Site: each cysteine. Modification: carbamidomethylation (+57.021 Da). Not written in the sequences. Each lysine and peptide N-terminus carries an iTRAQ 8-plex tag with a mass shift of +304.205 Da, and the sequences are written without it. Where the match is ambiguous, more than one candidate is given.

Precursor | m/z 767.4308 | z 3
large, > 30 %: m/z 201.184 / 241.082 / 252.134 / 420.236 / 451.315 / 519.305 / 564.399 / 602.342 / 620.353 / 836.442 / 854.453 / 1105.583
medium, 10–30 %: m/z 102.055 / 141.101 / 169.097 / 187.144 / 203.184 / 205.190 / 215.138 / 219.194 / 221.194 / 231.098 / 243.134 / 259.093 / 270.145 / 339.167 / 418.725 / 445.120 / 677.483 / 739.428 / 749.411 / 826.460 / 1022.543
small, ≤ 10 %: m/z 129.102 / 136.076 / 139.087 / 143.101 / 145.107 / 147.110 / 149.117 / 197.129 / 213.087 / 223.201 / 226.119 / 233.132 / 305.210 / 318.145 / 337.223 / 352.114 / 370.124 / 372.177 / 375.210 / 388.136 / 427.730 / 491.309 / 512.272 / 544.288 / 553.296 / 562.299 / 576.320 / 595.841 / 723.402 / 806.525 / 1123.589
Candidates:
  DVTFSPATIEEELIK (secure, 99%)
PTMs: only the fixed ones
Calculated monoisotopic mass: 2299.2773 Da
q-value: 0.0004
Measured neutral mass: 2299.271 Da
Residues whose order the peaks leave open: F4-S5, P6-A7, I9-E11
Fragment assignments:
| m/z | ion |
|---|---|
| 102.055 | immonium E |
| 141.101 | int(PA-CO) |
| 169.097 | int(PA) |
| 187.144 | int(TI-CO) |
| 197.129 | int(TI-H2O) |
| 215.138 | int(TI) |
| 231.098 | int(EE-CO) |
| 241.082 | int(EE-H2O) |
| 243.134 | int(IE) |
| 252.134 | int(PAT-H2O) |
| 259.093 | int(EE) |
| 270.145 | int(PAT) |
| 305.210 | intact tag |
| 370.124 | int(EEE-H2O) |
| 372.177 | int(IEE) |
| 388.136 | int(EEE) |
| 420.236 | b1 |
| 451.315 | y1 |
| 491.309 | a2 |
| 512.272 | int(PATIE) |
| 519.305 | b2 |
| 564.399 | y2 |
| 602.342 | b3-H2O |
| 620.353 | b3 |
| 677.483 | y3 |
| 749.411 | b4-H2O |
| 806.525 | y4 |
| 826.460 | a5 |
| 836.442 | b5-H2O |
| 854.453 | b5 |
| 1022.543 | b7 |
| 1105.583 | b8-H2O |
| 1123.589 | b8 |

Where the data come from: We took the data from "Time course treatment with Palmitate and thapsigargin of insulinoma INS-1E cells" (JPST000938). Sample: Rattus rattus. The digestion used trypsin. Spectra from LTQ Orbitrap Velos, fragmentation method HCD.